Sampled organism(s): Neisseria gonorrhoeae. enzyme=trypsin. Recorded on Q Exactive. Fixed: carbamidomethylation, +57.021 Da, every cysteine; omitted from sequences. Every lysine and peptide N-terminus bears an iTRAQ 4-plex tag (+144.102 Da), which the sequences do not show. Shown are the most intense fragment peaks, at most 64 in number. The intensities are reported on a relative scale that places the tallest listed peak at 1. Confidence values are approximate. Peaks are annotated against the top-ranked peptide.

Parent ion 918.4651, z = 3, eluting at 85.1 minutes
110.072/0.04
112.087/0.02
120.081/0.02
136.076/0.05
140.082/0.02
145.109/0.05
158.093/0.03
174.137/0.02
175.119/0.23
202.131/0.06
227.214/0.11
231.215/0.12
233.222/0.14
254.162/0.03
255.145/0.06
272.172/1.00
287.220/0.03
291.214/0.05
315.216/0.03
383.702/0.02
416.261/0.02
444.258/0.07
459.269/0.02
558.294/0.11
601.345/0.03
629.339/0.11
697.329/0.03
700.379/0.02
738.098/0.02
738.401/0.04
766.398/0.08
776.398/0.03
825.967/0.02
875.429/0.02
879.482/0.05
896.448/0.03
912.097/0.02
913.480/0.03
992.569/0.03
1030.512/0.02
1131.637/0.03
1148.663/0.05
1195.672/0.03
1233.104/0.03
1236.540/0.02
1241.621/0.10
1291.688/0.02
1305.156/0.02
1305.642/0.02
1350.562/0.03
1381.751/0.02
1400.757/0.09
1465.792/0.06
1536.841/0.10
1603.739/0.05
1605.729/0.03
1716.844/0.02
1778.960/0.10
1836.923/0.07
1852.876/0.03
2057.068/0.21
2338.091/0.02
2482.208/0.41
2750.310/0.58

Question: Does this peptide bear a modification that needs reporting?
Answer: None to report.

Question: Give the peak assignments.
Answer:
175.119,y1 +R
272.172,y2 +P
697.329,y5 +YFD
1605.729,y13
202.131,b1 +G
315.216,b2 +L
444.258,b3 +E
558.294,b4 +N
629.339,b5 +A
766.398,b6 +H
383.702,b6++
879.482,b7 +I
992.569,b8 +L
1148.663,b9 +R
1465.792,b12 +PGY
1536.841,b13 +A
1778.960,b15 +IE
2057.068,b17 +YD
2482.208,b20 +YFD
1241.621,b20++
158.093,y1-NH3
254.162,y2-H2O
255.145,y2-NH3
1131.637,b9-NH3
1233.104,b20-NH3++
174.137,a1
287.220,a2
416.261,a3
601.345,a5
738.401,a6
110.072,imm. H
112.087,imm. R-NH3
120.081,imm. F
136.076,imm. Y
145.109,cleaved tag

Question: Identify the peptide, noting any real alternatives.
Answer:
1. GLENAHILRPGYAIEYDYFDPR | 99%

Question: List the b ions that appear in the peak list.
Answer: b1, b2, b3, b4, b5, b6, b7, b8, b9, b12, b13, b15, b17 and b20.

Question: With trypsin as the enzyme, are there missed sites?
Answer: It has none.

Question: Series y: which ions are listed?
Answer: y1, y2, y5 and y13.

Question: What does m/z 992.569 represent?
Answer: Ion b8 is the peak at m/z 992.569: the first 8 residues (GLENAHIL), charge 1+.